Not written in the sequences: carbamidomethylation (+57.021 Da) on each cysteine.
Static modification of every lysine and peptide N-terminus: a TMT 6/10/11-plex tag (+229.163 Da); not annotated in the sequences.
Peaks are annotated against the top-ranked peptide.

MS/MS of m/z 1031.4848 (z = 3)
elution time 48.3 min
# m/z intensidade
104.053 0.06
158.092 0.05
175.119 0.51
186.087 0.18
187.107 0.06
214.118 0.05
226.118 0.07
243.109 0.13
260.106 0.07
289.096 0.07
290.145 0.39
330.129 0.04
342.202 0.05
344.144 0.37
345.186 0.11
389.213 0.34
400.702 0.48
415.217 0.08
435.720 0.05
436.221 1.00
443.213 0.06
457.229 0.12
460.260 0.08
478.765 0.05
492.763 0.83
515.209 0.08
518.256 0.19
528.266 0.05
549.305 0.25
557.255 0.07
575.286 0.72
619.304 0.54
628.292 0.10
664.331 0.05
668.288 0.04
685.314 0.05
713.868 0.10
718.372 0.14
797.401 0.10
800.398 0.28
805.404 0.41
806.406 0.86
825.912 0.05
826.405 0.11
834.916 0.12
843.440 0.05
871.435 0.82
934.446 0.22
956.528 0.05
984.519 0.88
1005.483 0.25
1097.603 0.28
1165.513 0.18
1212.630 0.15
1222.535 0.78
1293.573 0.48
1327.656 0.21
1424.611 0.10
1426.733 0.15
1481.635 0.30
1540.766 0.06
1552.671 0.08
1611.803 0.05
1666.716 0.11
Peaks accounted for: 104.053 -> immonium M, 158.092 -> y1-NH3, 175.119 -> y1, 186.087 -> internal-NA, 187.107 -> internal-SV, 214.118 -> internal-VN, 226.118 -> internal-PQ, 243.109 -> internal-NAG, 260.106 -> internal-AGM, 289.096 -> internal-AGC, 290.145 -> y2, 330.129 -> internal-DDV, 342.202 -> internal-ILD, 344.144 -> internal-LDD, 389.213 -> y3, 443.213 -> internal-LDDV, 457.229 -> internal-ILDD, 460.260 -> b2, 518.256 -> y4, 575.286 -> b3, 619.304 -> y5, 718.372 -> y6, 800.398 -> b5, 805.404 -> y7, 843.440 -> a6, 871.435 -> b6, 934.446 -> y8, 956.528 -> a7, 984.519 -> b7, 1005.483 -> y9, 1097.603 -> b8, 1165.513 -> y10, 1212.630 -> b9, 1222.535 -> y11, 1293.573 -> y12, 1327.656 -> b10, 1424.611 -> y13, 1426.733 -> b11, 1481.635 -> y14, 1540.766 -> b12, 1552.671 -> y15, 1611.803 -> b13, 1666.716 -> y16
Call: TEDPQAILDDVNAGMAGCAESVTEVDR (0.99)
Formula: C123[13C]4H207N34[15N]O50S2 | Monoisotopic mass: 3091.4277 Da | Matched intensity: 69% | Bond coverage: 24 of 26 | From protein: UDP-N-acetylmuramoyl-L-alanyl-D-glutamate--2,6-diaminopimelate ligase (murE, A0ABX6NE43) | Species: Oceanidesulfovibrio marinus | Measured neutral mass: 3091.433 Da | Order taken from the database: T1-E2, P4-Q5

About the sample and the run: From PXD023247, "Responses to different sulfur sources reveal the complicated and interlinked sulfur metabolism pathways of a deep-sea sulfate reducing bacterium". The sample originates from Oceanidesulfovibrio marinus. Enzyme: trypsin. The mass spectrometer used was Q Exactive Plus, with HCD as the fragmentation method.